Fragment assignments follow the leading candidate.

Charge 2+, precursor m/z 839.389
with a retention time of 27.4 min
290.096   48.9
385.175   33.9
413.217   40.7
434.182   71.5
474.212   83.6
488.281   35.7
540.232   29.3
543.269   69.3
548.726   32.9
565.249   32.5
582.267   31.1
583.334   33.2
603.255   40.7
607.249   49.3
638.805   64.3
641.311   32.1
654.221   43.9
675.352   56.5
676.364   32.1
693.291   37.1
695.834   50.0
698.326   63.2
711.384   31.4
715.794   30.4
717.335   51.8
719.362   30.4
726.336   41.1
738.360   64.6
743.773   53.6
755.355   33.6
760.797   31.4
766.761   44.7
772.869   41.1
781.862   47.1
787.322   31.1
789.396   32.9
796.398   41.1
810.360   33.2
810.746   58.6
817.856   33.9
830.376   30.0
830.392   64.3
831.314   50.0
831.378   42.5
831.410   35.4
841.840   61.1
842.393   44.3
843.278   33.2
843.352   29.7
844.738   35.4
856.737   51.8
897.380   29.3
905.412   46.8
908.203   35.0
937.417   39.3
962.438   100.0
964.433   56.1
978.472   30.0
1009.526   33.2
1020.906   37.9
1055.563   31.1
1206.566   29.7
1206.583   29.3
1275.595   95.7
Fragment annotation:
962.438 y9
1275.595 y12
474.212 b5
434.182 y4
738.360 y14++
830.392 p-H2O++
698.326 b7-H2O
675.352 y6
290.096 b3
781.862 y15++
905.412 y8
772.869 y15-H2O++
603.255 b6
385.175 b4-H2O
755.355 b8-H2O
Leading candidate: DSSLAELGDDKLGDDK
Est. probability: 99%
Elemental formula: C68H112N18O31
Calculated mass: 1676.7741 Da
Share of listed intensity explained: 32%
Bonds covered: 10 of 15
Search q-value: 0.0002
Neutral mass: 1676.763 Da
Cleavage: one end was not made by the enzyme

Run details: Sample conditions: organism: Macaca fascicularis; material: sperm. Digested with trypsin. Instrument for these spectra: timsTOF Pro.